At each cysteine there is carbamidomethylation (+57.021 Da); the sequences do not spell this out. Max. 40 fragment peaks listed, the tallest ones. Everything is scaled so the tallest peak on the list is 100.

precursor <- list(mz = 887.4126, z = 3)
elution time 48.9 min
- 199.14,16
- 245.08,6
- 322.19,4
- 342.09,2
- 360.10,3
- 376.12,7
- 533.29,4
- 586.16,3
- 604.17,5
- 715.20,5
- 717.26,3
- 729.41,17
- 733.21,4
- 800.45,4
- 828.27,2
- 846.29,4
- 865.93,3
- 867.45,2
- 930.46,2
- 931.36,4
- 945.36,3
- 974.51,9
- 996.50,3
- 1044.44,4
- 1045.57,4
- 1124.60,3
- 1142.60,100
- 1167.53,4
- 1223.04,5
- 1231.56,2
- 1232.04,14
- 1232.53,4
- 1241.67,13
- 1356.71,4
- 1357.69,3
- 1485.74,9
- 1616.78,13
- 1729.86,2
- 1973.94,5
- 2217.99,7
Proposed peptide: VVEDDEDEIMEDVPASSAPVKEEK (99%)
Modifications: none; Formula: C111H178N26O47S; Theoretical neutral mass: 2659.2058 Da; Mass error: +3.8 ppm; Intensity explained: 73%; Source protein: DNA ligase (SMACR_05315, A0A8S8ZWK2)
Fragment ions: 199.14 = b2, 245.08 = ED internal, 342.09 = EDD-H2O internal, 360.10 = EDD internal, 376.12 = MED internal, 533.29 = y4, 729.41 = y6, 800.45 = y7, 931.36 = b8, 974.51 = y9, 1044.44 = b9, 1124.60 = y11-H2O, 1142.60 = y11, 1241.67 = y12, 1485.74 = y14, 1616.78 = y15, 1729.86 = y16, 1973.94 = y18, 2217.99 = y20

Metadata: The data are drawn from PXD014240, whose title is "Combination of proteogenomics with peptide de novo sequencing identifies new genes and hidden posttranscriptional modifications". Sample species: Sordaria macrospora. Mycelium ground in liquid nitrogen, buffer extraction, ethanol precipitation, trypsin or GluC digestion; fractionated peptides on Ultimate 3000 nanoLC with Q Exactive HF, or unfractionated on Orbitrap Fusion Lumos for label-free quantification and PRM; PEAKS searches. Experimental condition: strain: R19027 (wild type); genotype: wild type; genome: PRJNA391581; material: mycelium; time: 7 days; medium: BMM liquid medium; method: trypsin digestion, pH 8. Digestion protease: trypsin.